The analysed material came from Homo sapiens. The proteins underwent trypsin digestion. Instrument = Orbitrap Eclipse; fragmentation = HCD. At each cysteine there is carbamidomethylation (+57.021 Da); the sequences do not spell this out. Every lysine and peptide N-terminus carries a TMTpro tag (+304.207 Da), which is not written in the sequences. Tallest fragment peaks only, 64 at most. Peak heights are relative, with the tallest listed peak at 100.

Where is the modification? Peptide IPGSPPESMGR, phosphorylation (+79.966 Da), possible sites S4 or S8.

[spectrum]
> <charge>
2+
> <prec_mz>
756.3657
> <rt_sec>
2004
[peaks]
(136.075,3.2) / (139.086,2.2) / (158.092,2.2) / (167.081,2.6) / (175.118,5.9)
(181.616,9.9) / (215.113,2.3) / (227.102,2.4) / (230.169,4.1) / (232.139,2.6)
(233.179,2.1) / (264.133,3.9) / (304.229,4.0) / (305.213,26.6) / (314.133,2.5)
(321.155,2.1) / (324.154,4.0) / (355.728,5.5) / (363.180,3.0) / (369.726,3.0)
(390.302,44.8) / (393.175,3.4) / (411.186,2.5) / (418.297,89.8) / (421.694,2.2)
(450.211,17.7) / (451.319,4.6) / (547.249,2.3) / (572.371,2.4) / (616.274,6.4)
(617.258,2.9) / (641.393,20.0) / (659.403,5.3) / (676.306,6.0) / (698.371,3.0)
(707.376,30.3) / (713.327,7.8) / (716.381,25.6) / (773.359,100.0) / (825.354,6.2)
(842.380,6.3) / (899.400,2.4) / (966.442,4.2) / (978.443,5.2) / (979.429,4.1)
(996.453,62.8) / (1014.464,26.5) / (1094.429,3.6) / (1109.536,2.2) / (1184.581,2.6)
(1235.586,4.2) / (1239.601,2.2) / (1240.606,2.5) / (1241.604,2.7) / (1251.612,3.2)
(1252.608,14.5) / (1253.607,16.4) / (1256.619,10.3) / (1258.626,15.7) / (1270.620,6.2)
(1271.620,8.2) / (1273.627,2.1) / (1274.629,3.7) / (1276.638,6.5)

It is S4, and not S8, that fits y6 at 676.306 and y7 at 773.359. The modification is assigned to S4: IPGS(ph)PPESMGR.

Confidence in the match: 0.99
Fragment annotation: y1-NH3 158.092 | y1 175.118 | y2-NH3 215.113 | internal PE 227.102 | y2 232.139 | cleaved tag 305.213 | internal PES 314.133 | internal PPE 324.154 | y3 363.180 | a1 390.302 | internal PPES 411.186 | b1 418.297 | y8-H3PO4 2+ 421.694 | y4 450.211 | b3 572.371 | b4-H3PO4 641.393 | y6 676.306 | parent-H3PO4 2+ 707.376 | y7 773.359 | y8-H3PO4 842.380 | y9-H3PO4 899.400 | y10-H3PO4 996.453 | y10 1094.429